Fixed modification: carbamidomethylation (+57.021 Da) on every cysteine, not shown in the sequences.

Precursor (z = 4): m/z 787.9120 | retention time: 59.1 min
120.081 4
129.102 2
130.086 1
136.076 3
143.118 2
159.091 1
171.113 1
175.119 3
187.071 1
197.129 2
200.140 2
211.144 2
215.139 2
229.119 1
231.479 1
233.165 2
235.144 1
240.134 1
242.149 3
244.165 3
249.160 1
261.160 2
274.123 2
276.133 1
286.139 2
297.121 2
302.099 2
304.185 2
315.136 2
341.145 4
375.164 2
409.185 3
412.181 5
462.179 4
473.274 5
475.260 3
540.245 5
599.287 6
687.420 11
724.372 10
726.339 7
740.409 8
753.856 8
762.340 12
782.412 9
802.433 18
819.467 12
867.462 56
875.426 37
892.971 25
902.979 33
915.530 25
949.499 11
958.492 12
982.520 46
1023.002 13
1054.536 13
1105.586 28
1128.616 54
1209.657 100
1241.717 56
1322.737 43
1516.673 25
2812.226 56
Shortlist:
* LCEPVYLVEIQAPENALGGIYSTLNTKR | 0.90
Modified residues: only the fixed ones
Precursor mass error: -2.7 ppm
Explained intensity: 57%
From protein: Elongation factor Tu, chloroplastic (PPAR00522_LOCUS3207, A0A6U0UDS7)
Position in protein: 727-754
Residues the ladder does not order: L1-C2, E3-V5, V8-Q11, P13-A16, G18-I20, S22-K27
Marked peaks: 136.076 Y immonium; 143.118 int. LG-CO; 171.113 int. LG; 175.119 y1+; 197.129 int. PV; 215.139 int. TL; 229.119 int. VE; 242.149 int. IQ; 274.123 b2+; 341.145 int. PEN; 375.164 a3+; 412.181 int. APEN; 473.274 int. PVYL; 599.287 b5+; 762.340 b6+; 802.433 y7-NH3+; 819.467 y7+; 867.462 y16++; 875.426 b7+; 902.979 y17++; 958.492 y18-NH3++; 982.520 y8+; 1128.616 y21-H2O++; 1209.657 y11+; 1322.737 y12+

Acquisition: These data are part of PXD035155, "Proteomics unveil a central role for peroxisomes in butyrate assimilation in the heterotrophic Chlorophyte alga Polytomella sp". Material from Polytomella sp. SAG 198.80 was analysed. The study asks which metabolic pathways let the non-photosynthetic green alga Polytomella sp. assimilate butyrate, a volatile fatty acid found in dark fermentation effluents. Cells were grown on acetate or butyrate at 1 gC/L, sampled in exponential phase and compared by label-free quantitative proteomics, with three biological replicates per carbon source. Sample details: strain: SAG 198.80; material: cells; medium: HAP medium with acetate (1 gC/L); time: exponential growth phase. The digestion used trypsin. Acquisition instrument: Q Exactive HF.